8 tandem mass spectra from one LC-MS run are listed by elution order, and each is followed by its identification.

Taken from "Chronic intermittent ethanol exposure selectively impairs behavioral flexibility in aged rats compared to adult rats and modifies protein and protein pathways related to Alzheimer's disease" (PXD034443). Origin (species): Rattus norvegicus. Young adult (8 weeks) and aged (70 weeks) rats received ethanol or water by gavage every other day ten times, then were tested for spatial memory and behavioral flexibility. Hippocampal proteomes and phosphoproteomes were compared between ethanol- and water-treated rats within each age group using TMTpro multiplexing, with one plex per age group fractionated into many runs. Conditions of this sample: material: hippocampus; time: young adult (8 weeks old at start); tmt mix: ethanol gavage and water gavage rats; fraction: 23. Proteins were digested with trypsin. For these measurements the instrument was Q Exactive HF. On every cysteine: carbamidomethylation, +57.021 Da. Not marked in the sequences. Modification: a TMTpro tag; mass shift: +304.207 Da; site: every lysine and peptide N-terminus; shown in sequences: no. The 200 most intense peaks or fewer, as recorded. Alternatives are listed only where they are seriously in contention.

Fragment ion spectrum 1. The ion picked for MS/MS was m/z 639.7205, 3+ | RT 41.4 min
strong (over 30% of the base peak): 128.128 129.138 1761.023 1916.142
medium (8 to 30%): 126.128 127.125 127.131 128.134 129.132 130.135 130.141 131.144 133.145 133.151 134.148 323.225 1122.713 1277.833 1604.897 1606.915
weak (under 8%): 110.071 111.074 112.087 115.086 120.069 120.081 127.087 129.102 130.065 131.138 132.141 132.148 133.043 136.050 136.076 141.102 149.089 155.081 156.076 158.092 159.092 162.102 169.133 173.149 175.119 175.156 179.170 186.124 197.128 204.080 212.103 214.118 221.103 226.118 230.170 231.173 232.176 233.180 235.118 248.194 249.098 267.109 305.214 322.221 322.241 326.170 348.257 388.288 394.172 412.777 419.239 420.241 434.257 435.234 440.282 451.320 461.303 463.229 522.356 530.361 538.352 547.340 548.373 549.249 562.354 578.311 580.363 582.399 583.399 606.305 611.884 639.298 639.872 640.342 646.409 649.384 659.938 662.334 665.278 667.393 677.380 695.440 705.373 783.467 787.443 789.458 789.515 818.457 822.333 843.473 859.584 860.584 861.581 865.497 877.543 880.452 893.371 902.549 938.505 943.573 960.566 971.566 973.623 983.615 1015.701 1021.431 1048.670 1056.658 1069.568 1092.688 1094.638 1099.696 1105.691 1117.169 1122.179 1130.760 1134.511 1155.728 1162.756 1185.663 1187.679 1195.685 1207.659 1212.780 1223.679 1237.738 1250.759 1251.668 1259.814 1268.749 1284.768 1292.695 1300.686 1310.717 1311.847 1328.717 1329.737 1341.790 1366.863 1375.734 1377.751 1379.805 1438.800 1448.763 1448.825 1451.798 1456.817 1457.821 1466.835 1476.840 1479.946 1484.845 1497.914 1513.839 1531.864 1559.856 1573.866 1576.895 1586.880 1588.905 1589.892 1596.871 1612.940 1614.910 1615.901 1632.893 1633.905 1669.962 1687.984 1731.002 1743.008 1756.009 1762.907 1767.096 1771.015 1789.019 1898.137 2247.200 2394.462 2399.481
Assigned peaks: 451.320 is y1 +K; 538.352 is y2 +S; 667.393 is y3 +E; 1099.696 is y4 +K; 1212.780 is y5 +I; 1311.847 is y6 +V; 1497.914 is y8 +GE; 420.241 is b1 +D; 606.305 is b3 +GE; 705.373 is b4 +V; 818.457 is b5 +I; 1250.759 is b6 +K; 1379.805 is b7 +E; 1466.835 is b8 +S; 649.384 is y3-H2O; 1448.825 is b8-H2O; 578.311 is a3; 677.380 is a4; 305.214 is tag ion; 126.128 is reporter; 127.125 is reporter; 127.131 is reporter; 128.128 is reporter; 128.134 is reporter; 129.132 is reporter; 129.138 is reporter; 130.135 is reporter; 130.141 is reporter; 131.138 is reporter; 131.144 is reporter; 132.141 is reporter; 132.148 is reporter; 133.145 is reporter; 133.151 is reporter; 134.148 is reporter
Match: DGEVIKESK (confidence 90%)
Observed mass: 1916.140 Da
Order not fixed by the main ion series: G2-E3

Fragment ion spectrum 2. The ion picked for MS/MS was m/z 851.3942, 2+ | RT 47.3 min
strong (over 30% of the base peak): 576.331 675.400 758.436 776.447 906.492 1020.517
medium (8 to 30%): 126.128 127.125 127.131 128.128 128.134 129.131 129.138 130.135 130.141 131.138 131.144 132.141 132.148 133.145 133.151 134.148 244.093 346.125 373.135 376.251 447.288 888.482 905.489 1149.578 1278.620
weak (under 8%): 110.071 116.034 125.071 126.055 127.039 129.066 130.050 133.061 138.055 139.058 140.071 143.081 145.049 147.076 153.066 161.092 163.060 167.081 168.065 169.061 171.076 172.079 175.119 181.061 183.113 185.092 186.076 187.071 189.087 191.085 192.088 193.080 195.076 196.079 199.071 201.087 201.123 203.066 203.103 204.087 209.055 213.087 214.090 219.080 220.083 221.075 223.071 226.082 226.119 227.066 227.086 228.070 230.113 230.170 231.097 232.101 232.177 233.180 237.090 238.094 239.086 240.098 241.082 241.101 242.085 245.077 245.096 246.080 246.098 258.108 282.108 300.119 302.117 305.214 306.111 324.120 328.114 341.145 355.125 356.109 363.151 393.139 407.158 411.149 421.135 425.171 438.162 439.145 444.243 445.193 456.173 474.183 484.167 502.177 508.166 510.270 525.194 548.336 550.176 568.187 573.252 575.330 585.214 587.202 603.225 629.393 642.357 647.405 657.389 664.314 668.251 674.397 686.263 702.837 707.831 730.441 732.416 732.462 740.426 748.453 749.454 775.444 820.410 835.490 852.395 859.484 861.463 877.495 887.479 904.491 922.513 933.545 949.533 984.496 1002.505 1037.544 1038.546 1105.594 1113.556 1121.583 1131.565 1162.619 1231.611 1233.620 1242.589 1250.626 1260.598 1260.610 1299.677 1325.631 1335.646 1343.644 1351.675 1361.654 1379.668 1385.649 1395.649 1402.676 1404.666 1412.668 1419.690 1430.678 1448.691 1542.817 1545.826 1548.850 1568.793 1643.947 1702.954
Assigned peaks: 237.090 is y2 +MS; 324.120 is y3 +S; 425.171 is y4 +T; 376.251 is b1 +A; 447.288 is b2 +A; 576.331 is b3 +E; 675.400 is b4 +V; 776.447 is b5 +T; 905.489 is b6 +E; 1020.517 is b7 +D; 219.080 is y2-H2O; 306.111 is y3-H2O; 407.158 is y4-H2O; 657.389 is b4-H2O; 758.436 is b5-H2O; 887.479 is b6-H2O; 1002.505 is b7-H2O; 1260.598 is b9-NH3; 548.336 is a3; 647.405 is a4; 748.453 is a5; 877.495 is a6; 161.092 is int(TS-CO); 171.076 is int(TS-H2O); 183.113 is int(VT-H2O); 189.087 is int(TS); 201.087 is int(AE); 201.123 is int(VT); 203.103 is int(TE-CO); 213.087 is int(TE-H2O); 227.066 is int(ED-H2O); 230.113 is int(QE-CO); 231.097 is int(TE); 240.098 is int(QE-H2O); 244.093 is int(DQ); 245.077 is int(ED); 258.108 is int(QE); 328.114 is int(TED-H2O); 346.125 is int(TED); 355.125 is int(EDQ-H2O); 373.135 is int(EDQ); 445.193 is int(VTED); 474.183 is int(TEDQ); 502.177 is int(EDQE); 305.214 is tag ion; 126.128 is reporter; 127.125 is reporter; 127.131 is reporter; 128.128 is reporter; 128.134 is reporter; 129.131 is reporter; 129.138 is reporter; 130.135 is reporter; 130.141 is reporter; 131.138 is reporter; 131.144 is reporter; 132.141 is reporter; 132.148 is reporter; 133.145 is reporter; 133.151 is reporter; 134.148 is reporter; 172.079 is int(TS-H2O) isotope; 214.090 is int(TE-H2O) isotope; 220.083 is y2-H2O isotope; 228.070 is int(ED-H2O) isotope; 232.101 is int(TE) isotope; 238.094 is y2 isotope; 241.101 is int(QE-H2O) isotope; 245.096 is int(DQ) isotope; 246.080 is int(ED) isotope; 246.098 is int(DQ) 2nd isotope; 749.454 is a5 isotope
Match: AAEVTEDQETSMS (confidence 98%)
Observed mass: 1700.774 Da
Order not fixed by the main ion series: Q8-E9, M12-S13

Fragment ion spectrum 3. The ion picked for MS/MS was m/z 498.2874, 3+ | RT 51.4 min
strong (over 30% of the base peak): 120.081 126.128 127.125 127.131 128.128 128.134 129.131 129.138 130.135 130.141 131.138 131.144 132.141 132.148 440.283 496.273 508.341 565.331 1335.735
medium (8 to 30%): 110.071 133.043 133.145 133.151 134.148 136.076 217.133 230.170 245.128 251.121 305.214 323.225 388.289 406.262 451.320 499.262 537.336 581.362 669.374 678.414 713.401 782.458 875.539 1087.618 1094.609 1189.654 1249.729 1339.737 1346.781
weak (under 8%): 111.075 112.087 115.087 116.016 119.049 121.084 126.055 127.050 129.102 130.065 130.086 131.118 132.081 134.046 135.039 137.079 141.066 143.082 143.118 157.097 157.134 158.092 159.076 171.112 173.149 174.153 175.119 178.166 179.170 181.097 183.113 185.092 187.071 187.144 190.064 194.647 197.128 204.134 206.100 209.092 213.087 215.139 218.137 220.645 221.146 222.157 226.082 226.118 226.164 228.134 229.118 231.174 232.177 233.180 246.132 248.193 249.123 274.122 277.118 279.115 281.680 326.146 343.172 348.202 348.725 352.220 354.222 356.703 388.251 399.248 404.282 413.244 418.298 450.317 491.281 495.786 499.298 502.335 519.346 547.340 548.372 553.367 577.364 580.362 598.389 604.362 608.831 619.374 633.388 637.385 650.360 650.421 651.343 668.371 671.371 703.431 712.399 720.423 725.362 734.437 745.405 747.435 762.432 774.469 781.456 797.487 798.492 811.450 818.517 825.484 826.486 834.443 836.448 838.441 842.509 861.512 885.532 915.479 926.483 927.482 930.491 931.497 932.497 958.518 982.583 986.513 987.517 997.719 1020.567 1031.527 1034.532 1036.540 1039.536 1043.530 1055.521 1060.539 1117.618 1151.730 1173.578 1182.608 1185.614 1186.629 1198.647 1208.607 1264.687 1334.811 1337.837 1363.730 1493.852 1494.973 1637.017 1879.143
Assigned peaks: 451.320 is y1 +K; 226.164 is y1^2+; 508.341 is y2 +G; 668.371 is y3 +C; 781.456 is y4 +L; 712.399 is b3 +FPY; 825.484 is b4 +L; 650.360 is y3-H2O; 651.343 is y3-NH3; 797.487 is a4; 120.081 is imm F; 133.043 is imm C(cam); 136.076 is imm Y; 305.214 is tag ion; 126.128 is reporter; 127.125 is reporter; 127.131 is reporter; 128.128 is reporter; 128.134 is reporter; 129.131 is reporter; 129.138 is reporter; 130.135 is reporter; 130.141 is reporter; 131.138 is reporter; 131.144 is reporter; 132.141 is reporter; 132.148 is reporter; 133.145 is reporter; 133.151 is reporter; 134.148 is reporter; 121.084 is imm F isotope; 134.046 is imm C(cam) isotope; 137.079 is imm Y isotope
Match: FPYLCGK (confidence 90%)
Observed mass: 1491.840 Da
Order not fixed by the main ion series: F1-Y3

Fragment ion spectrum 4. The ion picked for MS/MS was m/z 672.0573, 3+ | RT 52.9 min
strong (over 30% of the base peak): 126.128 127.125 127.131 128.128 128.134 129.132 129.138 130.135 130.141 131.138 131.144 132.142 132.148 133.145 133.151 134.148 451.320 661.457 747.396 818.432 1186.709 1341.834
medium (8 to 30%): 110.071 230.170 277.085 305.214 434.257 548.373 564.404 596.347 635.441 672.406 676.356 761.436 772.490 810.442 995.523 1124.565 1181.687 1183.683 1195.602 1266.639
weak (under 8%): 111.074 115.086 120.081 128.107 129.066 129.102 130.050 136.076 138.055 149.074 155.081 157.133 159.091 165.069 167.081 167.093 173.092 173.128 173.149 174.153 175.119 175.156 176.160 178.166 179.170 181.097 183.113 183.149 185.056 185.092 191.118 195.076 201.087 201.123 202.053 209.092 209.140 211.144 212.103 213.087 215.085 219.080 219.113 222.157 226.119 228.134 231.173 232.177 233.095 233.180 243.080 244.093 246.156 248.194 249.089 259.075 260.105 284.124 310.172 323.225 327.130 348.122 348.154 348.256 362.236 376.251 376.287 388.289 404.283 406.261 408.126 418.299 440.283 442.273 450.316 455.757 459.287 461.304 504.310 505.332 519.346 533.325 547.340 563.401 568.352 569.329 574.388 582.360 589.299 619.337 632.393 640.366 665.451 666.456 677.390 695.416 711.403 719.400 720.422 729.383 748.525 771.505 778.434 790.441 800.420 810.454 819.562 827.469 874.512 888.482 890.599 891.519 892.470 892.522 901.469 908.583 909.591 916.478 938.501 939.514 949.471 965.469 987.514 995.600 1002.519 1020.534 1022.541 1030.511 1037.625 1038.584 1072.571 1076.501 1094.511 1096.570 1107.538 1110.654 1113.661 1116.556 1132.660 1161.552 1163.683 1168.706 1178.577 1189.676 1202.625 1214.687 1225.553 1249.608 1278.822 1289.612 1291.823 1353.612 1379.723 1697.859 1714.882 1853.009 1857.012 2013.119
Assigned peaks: 451.320 is y1 +K; 564.404 is y2 +L; 635.441 is y3 +A; 748.525 is y4 +L; 819.562 is y5 +A; 890.599 is y6 +A; 778.434 is y12^2+; 362.236 is b1 +G; 459.287 is b2 +P; 596.347 is b3 +H; 695.416 is b4 +V; 810.442 is b5 +D; 938.501 is b6 +Q; 995.523 is b7 +G; 1124.565 is b8 +E; 1195.602 is b9 +A; 1266.639 is b10 +A; 1379.723 is b11 +L; 1186.709 is y9-H2O; 1107.538 is b8-NH3; 1178.577 is b9-NH3; 589.299 is b9-H2O^2+; 1249.608 is b10-NH3; 568.352 is a3; 1096.570 is a8; 110.071 is imm H; 305.214 is tag ion; 126.128 is reporter; 127.125 is reporter; 127.131 is reporter; 128.128 is reporter; 128.134 is reporter; 129.132 is reporter; 129.138 is reporter; 130.135 is reporter; 130.141 is reporter; 131.138 is reporter; 131.144 is reporter; 132.142 is reporter; 132.148 is reporter; 133.145 is reporter; 133.151 is reporter; 134.148 is reporter; 111.074 is imm H isotope
Match: GPHVDQGEAALALK (confidence 99%)
Observed mass: 2013.150 Da
Order not fixed by the main ion series: none

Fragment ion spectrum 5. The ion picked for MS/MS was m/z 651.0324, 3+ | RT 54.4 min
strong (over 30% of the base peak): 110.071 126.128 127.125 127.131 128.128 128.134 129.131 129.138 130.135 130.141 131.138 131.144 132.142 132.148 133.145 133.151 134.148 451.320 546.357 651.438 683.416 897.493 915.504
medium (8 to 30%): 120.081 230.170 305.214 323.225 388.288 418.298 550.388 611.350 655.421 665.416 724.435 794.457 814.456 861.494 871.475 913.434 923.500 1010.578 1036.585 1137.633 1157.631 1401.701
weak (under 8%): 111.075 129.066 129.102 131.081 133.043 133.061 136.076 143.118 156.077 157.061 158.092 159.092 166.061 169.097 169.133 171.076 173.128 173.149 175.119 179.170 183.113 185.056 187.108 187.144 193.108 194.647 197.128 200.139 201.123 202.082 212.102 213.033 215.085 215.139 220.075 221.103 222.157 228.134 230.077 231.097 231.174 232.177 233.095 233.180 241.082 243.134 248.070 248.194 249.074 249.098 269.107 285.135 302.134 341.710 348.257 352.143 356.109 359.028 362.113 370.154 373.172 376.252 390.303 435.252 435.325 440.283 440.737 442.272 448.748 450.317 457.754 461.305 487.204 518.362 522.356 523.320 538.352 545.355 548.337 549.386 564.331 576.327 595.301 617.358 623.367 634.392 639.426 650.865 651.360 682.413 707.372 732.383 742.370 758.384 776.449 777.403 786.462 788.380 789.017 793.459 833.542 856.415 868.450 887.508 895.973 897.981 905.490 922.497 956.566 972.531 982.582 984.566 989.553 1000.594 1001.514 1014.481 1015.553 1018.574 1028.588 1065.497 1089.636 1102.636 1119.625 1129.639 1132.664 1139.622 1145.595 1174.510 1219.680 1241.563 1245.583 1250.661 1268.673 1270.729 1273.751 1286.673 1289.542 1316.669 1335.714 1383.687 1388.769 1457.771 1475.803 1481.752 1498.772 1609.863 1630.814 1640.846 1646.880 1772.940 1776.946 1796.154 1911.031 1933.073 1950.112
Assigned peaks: 451.320 is y1 +K; 550.388 is y2 +V; 665.416 is y3 +D; 794.457 is y4 +E; 923.500 is y5 +E; 1036.585 is y6 +L; 1137.633 is y7 +T; 1268.673 is y8 +M; 418.298 is b1 +L; 546.357 is b2 +Q; 683.416 is b3 +H; 814.456 is b4 +M; 915.504 is b5 +T; 1028.588 is b6 +L; 1157.631 is b7 +E; 1286.673 is b8 +E; 1401.701 is b9 +D; 776.449 is y4-H2O; 905.490 is y5-H2O; 1018.574 is y6-H2O; 1119.625 is y7-H2O; 1250.661 is y8-H2O; 897.493 is b5-H2O; 1010.578 is b6-H2O; 1139.622 is b7-H2O; 1383.687 is b9-H2O; 742.370 is b10-NH3^2+; 390.303 is a1; 518.362 is a2; 655.421 is a3; 786.462 is a4; 887.508 is a5; 1000.594 is a6; 1129.639 is a7; 187.144 is int(TL-CO); 197.128 is int(TL-H2O); 215.085 is int(MT-H2O); 215.139 is int(TL); 233.095 is int(MT); 243.134 is int(LE); 269.107 is int(HM); 352.143 is int(HMT-H2O); 370.154 is int(HMT); 487.204 is int(LEED); 110.071 is imm H; 305.214 is tag ion; 126.128 is reporter; 127.125 is reporter; 127.131 is reporter; 128.128 is reporter; 128.134 is reporter; 129.131 is reporter; 129.138 is reporter; 130.135 is reporter; 130.141 is reporter; 131.138 is reporter; 131.144 is reporter; 132.142 is reporter; 132.148 is reporter; 133.145 is reporter; 133.151 is reporter; 134.148 is reporter; 111.075 is imm H isotope
Match: LQHMTLEEDVK (confidence 99%)
Observed mass: 1950.075 Da
Order not fixed by the main ion series: none

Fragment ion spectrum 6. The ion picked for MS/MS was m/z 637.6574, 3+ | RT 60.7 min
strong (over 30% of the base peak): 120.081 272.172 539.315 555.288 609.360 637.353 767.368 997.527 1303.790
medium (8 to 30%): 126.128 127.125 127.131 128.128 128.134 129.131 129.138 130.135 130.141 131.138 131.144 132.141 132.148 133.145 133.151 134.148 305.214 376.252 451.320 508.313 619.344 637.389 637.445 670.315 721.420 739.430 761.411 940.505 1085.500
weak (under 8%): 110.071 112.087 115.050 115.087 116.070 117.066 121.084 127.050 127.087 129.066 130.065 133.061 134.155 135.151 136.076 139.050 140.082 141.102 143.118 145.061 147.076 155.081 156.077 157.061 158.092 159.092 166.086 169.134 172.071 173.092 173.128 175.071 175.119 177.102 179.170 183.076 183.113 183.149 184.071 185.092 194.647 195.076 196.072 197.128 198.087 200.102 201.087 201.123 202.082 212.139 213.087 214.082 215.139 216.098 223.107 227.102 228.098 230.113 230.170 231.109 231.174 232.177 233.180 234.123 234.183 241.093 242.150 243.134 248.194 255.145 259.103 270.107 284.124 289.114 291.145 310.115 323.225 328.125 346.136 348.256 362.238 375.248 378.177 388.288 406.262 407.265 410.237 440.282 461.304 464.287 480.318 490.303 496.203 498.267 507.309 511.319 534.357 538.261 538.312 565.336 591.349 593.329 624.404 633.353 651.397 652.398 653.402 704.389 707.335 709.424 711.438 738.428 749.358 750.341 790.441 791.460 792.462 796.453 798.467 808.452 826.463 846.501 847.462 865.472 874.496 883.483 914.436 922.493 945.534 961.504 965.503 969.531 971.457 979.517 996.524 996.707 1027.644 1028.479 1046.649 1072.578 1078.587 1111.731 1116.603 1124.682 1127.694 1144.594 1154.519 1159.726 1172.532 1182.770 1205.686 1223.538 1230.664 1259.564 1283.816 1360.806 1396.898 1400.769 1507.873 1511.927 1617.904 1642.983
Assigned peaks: 175.119 is y1 +R; 272.172 is y2 +P; 498.267 is y4 +PE; 555.288 is y5 +G; 670.315 is y6 +D; 767.368 is y7 +P; 914.436 is y8 +F; 971.457 is y9 +G; 1028.479 is y10 +G; 1085.500 is y11 +G; 1172.532 is y12 +S; 1259.564 is y13 +S; 376.252 is b1 +A; 539.315 is b2 +Y; 652.398 is b3 +L; 739.430 is b4 +S; 826.463 is b5 +S; 883.483 is b6 +G; 940.505 is b7 +G; 997.527 is b8 +G; 1144.594 is b9 +F; 158.092 is y1-NH3; 255.145 is y2-NH3; 538.261 is y5-NH3; 749.358 is y7-H2O; 750.341 is y7-NH3; 1154.519 is y12-H2O; 721.420 is b4-H2O; 808.452 is b5-H2O; 865.472 is b6-H2O; 922.493 is b7-H2O; 979.517 is b8-H2O; 348.256 is a1; 511.319 is a2; 624.404 is a3; 711.438 is a4; 798.467 is a5; 969.531 is a8; 1116.603 is a9; 115.050 is int(GG); 117.066 is int(SG-CO); 127.050 is int(SG-H2O); 127.087 is int(GP-CO); 145.061 is int(SG); 147.076 is int(SS-CO); 155.081 is int(GP); 157.061 is int(SS-H2O); 172.071 is int(GGG); 173.128 is int(LS-CO); 175.071 is int(SS); 183.113 is int(LS-H2O); 184.071 is int(SGG-H2O); 185.092 is int(PD-CO); 201.123 is int(LS); 202.082 is int(SGG); 213.087 is int(PD); 227.102 is int(PE); 259.103 is int(SGGG); 270.107 is int(PDG); 284.124 is int(GPE); 289.114 is int(SSGG); 496.203 is int(PDGPE); 112.087 is imm R-NH3; 120.081 is imm F; 136.076 is imm Y; 305.214 is tag ion; 126.128 is reporter; 127.125 is reporter; 127.131 is reporter; 128.128 is reporter; 128.134 is reporter; 129.131 is reporter; 129.138 is reporter; 130.135 is reporter; 130.141 is reporter; 131.138 is reporter; 131.144 is reporter; 132.141 is reporter; 132.148 is reporter; 133.145 is reporter; 133.151 is reporter; 134.148 is reporter; 134.155 is reporter; 135.151 is reporter; 121.084 is imm F isotope
Match: AYLSSGGGFPDGPEPR (confidence 99%)
Observed mass: 1909.950 Da
Order not fixed by the main ion series: P13-E14

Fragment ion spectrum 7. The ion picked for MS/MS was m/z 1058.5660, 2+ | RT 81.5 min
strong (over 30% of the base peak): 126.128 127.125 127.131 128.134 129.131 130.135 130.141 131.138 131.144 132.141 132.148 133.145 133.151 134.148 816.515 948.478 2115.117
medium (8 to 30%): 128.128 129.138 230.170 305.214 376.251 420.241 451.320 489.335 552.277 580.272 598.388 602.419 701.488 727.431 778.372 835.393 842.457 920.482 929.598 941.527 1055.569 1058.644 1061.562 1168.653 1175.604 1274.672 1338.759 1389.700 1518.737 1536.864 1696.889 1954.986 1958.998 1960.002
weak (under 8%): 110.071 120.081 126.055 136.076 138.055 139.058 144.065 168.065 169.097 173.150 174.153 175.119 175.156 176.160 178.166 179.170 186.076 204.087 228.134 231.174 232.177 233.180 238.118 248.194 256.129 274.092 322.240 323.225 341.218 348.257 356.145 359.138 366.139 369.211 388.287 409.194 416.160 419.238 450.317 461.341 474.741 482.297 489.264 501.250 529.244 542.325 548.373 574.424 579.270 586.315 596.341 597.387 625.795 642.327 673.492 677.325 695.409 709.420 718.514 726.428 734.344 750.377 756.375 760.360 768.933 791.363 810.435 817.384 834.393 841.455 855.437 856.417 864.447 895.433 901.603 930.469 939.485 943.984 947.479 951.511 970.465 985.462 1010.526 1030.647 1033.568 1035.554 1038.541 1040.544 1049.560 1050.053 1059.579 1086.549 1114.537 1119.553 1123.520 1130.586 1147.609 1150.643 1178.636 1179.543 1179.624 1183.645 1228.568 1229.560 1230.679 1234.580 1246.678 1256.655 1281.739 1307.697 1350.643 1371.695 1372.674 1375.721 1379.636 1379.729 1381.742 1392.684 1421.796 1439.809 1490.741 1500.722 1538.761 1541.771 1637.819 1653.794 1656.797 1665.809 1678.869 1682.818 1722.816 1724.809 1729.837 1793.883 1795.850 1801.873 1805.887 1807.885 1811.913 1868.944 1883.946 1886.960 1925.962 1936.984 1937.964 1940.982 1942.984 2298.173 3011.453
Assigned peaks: 451.320 is y1 +K; 598.388 is y2 +F; 727.431 is y3 +E; 842.457 is y4 +D; 941.527 is y5 +V; 1055.569 is y6 +N; 1168.653 is y7 +L; 1281.739 is y8 +I; 1338.759 is y9 +G; 1439.809 is y10 +T; 1536.864 is y11 +P; 768.933 is y11^2+; 1696.889 is y12 +C; 420.241 is b1 +D; 580.272 is b2 +C; 677.325 is b3 +P; 778.372 is b4 +T; 835.393 is b5 +G; 948.478 is b6 +I; 1061.562 is b7 +L; 1175.604 is b8 +N; 1274.672 is b9 +V; 1389.700 is b10 +D; 1518.737 is b11 +E; 1665.809 is b12 +F; 709.420 is y3-H2O; 1038.541 is y6-NH3; 1150.643 is y7-H2O; 1421.796 is y10-H2O; 1678.869 is y12-H2O; 760.360 is b4-H2O; 817.384 is b5-H2O; 930.469 is b6-H2O; 1256.655 is b9-H2O; 1371.695 is b10-H2O; 1372.674 is b10-NH3; 1500.722 is b11-H2O; 552.277 is a2; 750.377 is a4; 920.482 is a6; 1033.568 is a7; 1147.609 is a8; 1246.678 is a9; 1490.741 is a11; 1637.819 is a12; 1049.560 is precursor-H2O^2+; 228.134 is int(LN); 238.118 is int(PTG-H2O); 256.129 is int(PTG); 341.218 is int(ILN); 359.138 is int(CPT); 369.211 is int(PTGI); 416.160 is int(CPTG); 482.297 is int(PTGIL); 596.341 is int(PTGILN); 120.081 is imm F; 305.214 is tag ion; 126.128 is reporter; 127.125 is reporter; 127.131 is reporter; 128.128 is reporter; 128.134 is reporter; 129.131 is reporter; 129.138 is reporter; 130.135 is reporter; 130.141 is reporter; 131.138 is reporter; 131.144 is reporter; 132.141 is reporter; 132.148 is reporter; 133.145 is reporter; 133.151 is reporter; 134.148 is reporter; 1050.053 is precursor-H2O^2+ isotope
Match: DCPTGILNVDEFK (confidence 99%)
Observed mass: 2115.117 Da
Order not fixed by the main ion series: none

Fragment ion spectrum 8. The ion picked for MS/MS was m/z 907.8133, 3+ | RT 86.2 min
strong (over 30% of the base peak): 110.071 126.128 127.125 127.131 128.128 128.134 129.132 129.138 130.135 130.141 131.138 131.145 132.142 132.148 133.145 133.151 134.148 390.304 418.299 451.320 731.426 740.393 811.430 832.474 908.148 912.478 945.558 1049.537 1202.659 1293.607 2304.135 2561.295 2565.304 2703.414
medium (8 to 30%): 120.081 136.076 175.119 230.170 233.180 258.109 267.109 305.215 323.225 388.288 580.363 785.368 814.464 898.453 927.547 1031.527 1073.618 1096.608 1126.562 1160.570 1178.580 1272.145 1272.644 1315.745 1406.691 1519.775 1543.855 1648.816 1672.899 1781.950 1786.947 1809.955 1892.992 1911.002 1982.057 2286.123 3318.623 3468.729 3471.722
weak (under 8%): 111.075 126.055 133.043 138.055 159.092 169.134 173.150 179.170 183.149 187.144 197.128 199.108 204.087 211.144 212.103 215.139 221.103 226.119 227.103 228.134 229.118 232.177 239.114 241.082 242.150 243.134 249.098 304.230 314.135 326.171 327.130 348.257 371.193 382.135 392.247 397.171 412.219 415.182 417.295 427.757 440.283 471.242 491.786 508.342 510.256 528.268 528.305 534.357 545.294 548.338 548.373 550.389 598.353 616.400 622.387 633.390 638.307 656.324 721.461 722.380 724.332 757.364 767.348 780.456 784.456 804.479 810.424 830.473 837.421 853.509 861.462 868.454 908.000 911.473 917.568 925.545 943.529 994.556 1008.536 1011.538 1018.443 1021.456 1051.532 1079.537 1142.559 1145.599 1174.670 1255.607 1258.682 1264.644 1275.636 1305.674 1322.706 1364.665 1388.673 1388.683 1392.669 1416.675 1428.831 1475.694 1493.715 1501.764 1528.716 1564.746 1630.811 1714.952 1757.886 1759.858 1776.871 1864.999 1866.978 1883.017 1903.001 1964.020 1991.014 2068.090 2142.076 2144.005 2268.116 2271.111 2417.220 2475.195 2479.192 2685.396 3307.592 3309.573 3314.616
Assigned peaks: 451.320 is y1 +K; 580.363 is y2 +E; 740.393 is y3 +C; 811.430 is y4 +A; 912.478 is y5 +T; 1049.537 is y6 +H; 1178.580 is y7 +E; 1293.607 is y8 +D; 1406.691 is y9 +L; 1519.775 is y10 +L; 1648.816 is y11 +E; 1776.871 is y12 +Q; 1991.014 is y14 +TL; 2304.135 is y17 +PTD; 418.299 is b1 +L; 616.400 is b3 +PT; 731.426 is b4 +D; 832.474 is b5 +T; 945.558 is b6 +L; 1073.618 is b7 +Q; 1202.659 is b8 +E; 1315.745 is b9 +L; 1428.831 is b10 +L; 1543.855 is b11 +D; 1672.899 is b12 +E; 1809.955 is b13 +H; 1911.002 is b14 +T; 1982.057 is b15 +A; 2142.076 is b16 +C; 2271.111 is b17 +E; 722.380 is y3-H2O; 1031.527 is y6-H2O; 1160.570 is y7-H2O; 638.307 is y8-H2O^2+; 1388.683 is y9-H2O; 1501.764 is y10-H2O; 1630.811 is y11-H2O; 1759.858 is y12-NH3; 2286.123 is y17-H2O; 814.464 is b5-H2O; 927.547 is b6-H2O; 1892.992 is b14-H2O; 1964.020 is b15-H2O; 390.304 is a1; 804.479 is a5; 917.568 is a6; 1174.670 is a8; 1781.950 is a13; 1883.017 is a14; 187.144 is int(TL-CO); 197.128 is int(TL-H2O); 199.108 is int(PT); 215.139 is int(TL); 221.103 is int(HT-H2O); 229.118 is int(LD); 239.114 is int(HT); 242.150 is int(LQ); 243.134 is int(EL); 249.098 is int(EH-H2O); 258.109 is int(QE); 267.109 is int(EH); 314.135 is int(PTD); 371.193 is int(LQE); 382.135 is int(DEH); 415.182 is int(PTDT); 471.242 is int(ELLD); 528.268 is int(PTDTL); 656.324 is int(PTDTLQ); 110.071 is imm H; 133.043 is imm C(cam); 305.215 is tag ion; 126.128 is reporter; 127.125 is reporter; 127.131 is reporter; 128.128 is reporter; 128.134 is reporter; 129.132 is reporter; 129.138 is reporter; 130.135 is reporter; 130.141 is reporter; 131.138 is reporter; 131.145 is reporter; 132.142 is reporter; 132.148 is reporter; 133.145 is reporter; 133.151 is reporter; 134.148 is reporter; 111.075 is imm H isotope
Match: LPTDTLQELLDEHTACEK (confidence 99%)
Observed mass: 2720.418 Da
Order not fixed by the main ion series: P2-T3